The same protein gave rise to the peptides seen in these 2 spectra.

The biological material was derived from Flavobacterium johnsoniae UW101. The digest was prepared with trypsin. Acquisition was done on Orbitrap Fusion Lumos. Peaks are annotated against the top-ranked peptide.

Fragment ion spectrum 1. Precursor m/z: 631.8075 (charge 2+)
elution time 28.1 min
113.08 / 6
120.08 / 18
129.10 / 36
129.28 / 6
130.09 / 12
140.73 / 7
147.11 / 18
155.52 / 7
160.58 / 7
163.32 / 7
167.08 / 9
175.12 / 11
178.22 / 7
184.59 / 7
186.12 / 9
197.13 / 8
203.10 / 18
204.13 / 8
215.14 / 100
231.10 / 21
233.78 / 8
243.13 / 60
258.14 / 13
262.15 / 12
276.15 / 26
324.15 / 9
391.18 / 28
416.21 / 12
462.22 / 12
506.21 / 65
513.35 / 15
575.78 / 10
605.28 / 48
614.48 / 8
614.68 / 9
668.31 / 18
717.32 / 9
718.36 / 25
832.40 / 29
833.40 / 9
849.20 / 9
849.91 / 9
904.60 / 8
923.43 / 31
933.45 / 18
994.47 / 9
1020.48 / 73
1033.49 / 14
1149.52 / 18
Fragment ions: y1 at 147.11, y2 at 276.15, y3 at 391.18, y4 at 506.21, y5 at 605.28, y6 at 718.36, y7 at 832.40, y8 at 933.45, y9 at 1020.48, y10 at 1149.52, b2 at 243.13, y1-H2O at 129.10, y1-NH3 at 130.09, y2-H2O at 258.14, a2 at 215.14, int STNL at 416.21
Best match: LESTNLVN(deam)DEK 99%

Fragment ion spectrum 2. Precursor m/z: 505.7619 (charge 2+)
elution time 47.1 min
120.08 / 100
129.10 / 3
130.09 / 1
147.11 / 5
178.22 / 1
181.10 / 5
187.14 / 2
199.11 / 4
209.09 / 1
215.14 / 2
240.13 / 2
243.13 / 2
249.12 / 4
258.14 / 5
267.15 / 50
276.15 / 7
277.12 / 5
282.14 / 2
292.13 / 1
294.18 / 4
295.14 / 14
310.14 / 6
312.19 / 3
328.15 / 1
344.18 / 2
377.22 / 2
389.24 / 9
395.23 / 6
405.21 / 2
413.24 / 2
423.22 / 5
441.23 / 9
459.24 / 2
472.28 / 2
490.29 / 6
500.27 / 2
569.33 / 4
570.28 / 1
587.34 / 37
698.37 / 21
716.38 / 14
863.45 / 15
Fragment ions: y1 at 147.11, y2 at 276.15, y3 at 389.24, y4 at 490.29, y5 at 587.34, y6 at 716.38, y7 at 863.45, b2 at 295.14, y1-H2O at 129.10, y1-NH3 at 130.09, y2-H2O at 258.14, y4-H2O at 472.28, y5-H2O at 569.33, y6-H2O at 698.37, y7-H2O^2 at 423.22, a2 at 267.15, int PT-H2O at 181.10, int TL-CO at 187.14, int PT at 199.11, int TL at 215.14, int LE at 243.13, int FE-CO at 249.12, int FE at 277.12, int PTL-H2O at 294.18, int EPT-H2O at 310.14, int PTL at 312.19, int EPT at 328.15, int TLE at 344.18, int EPTL at 441.23, immonium F at 120.08
Best match: FFEPTLEK 99%

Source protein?
Membrane protein insertase YidC (yidC, A5FHA5).

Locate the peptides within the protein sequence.
FFEPTLEK (163-170), LESTNLVNDEK (295-305).

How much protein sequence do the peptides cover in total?
Covered: 19 of 636 residues = 3%.